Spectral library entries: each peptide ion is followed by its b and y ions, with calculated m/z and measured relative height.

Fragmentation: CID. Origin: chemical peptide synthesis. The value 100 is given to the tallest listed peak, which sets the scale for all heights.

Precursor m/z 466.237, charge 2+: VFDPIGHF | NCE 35
685.330 → 100.00 = y6
570.303 → 49.61 = y5
362.171 → 39.72 = b3
247.144 → 36.50 = b2
832.399 → 6.66 = y7
343.169 → 3.82 = y6²⁺
360.167 → 3.23 = y3
383.698 → 2.26 = b7²⁺
766.388 → 2.24 = b7
416.703 → 2.12 = y7²⁺
572.308 → 1.91 = b5
285.655 → 1.24 = y5²⁺
473.251 → 0.93 = y4
166.086 → 0.90 = y1
459.224 → 0.64 = b4
303.145 → 0.61 = y2
629.329 → 0.38 = b6
237.129 → 0.02 = y4²⁺

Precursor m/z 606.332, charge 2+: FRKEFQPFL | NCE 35
836.441 → 100.00 = b6
540.785 → 93.21 = b8²⁺
376.223 → 42.46 = y3
467.251 → 15.44 = b7²⁺
708.383 → 11.03 = b5
561.314 → 9.86 = b4
279.170 → 9.34 = y2
304.177 → 3.73 = b2
432.272 → 3.03 = b3
908.488 → 2.89 = y7
504.282 → 2.65 = y4
933.494 → 1.36 = b7
418.724 → 1.21 = b6²⁺
354.695 → 1.16 = b5²⁺
1080.562 → 0.73 = b8
651.350 → 0.49 = y5
281.161 → 0.29 = b4²⁺
780.393 → 0.27 = y6
454.747 → 0.22 = y7²⁺
1064.589 → 0.14 = y8

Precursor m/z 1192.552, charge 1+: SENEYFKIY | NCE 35
1011.478 → 100.00 = b8
770.299 → 13.06 = b6
898.394 → 7.69 = b7
623.231 → 5.87 = b5
570.329 → 4.75 = y4
976.477 → 4.68 = y7
423.260 → 3.23 = y3
733.392 → 1.92 = y5
460.167 → 1.87 = b4
862.435 → 0.65 = y6
1105.520 → 0.07 = y8
331.125 → 0.02 = b3